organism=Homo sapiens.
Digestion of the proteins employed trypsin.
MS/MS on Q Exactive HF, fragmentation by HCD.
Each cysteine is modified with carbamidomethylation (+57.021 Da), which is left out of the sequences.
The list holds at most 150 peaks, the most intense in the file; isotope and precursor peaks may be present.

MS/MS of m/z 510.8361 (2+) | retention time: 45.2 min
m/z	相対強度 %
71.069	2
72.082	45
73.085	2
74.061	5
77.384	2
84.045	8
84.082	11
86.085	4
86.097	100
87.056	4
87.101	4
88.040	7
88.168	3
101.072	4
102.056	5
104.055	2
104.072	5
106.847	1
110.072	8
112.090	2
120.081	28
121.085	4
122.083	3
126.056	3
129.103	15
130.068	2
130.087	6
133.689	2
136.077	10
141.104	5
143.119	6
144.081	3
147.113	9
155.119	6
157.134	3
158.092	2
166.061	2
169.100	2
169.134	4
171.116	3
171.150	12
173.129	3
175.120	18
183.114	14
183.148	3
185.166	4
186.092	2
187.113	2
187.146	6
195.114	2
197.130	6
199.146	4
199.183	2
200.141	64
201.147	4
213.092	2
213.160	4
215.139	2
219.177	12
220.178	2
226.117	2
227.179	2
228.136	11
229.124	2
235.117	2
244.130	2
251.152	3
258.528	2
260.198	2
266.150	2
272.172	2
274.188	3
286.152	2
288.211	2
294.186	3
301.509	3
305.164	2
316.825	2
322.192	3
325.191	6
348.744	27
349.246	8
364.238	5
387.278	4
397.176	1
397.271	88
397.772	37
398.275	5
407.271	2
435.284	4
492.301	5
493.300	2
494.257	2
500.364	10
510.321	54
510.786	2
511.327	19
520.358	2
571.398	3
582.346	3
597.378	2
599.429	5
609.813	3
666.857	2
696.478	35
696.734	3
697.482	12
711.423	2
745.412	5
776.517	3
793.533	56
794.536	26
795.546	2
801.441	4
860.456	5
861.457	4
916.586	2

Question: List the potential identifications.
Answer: NLPPVLLVR (firm, 99%)

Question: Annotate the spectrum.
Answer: 175.120 (y1); 274.188 (y2); 387.278 (y3); 500.364 (y4); 599.429 (y5); 696.478 (y6); 348.744 (y6 2+); 793.533 (y7); 397.271 (y7 2+); 228.136 (b2); 325.191 (b3); 158.092 (y1-NH3); 776.517 (y7-NH3); 87.056 (a1); 200.141 (a2); 169.134 (int. PV-CO); 185.166 (int. VL-CO); 195.114 (int. PP); 197.130 (int. PV); 199.183 (int. LL-CO); 213.160 (int. VL); 227.179 (int. LL); 407.271 (int. LPPV); 72.082 (immonium V); 86.097 (immonium L/I); 73.085 (immonium V M+1); 87.101 (immonium L/I M+1); 201.147 (a2 M+1); 349.246 (y6 2+ M+1); 397.772 (y7 2+ M+1); 398.275 (y7 2+ M+2); 697.482 (y6 M+1); 794.536 (y7 M+1); 795.546 (y7 M+2)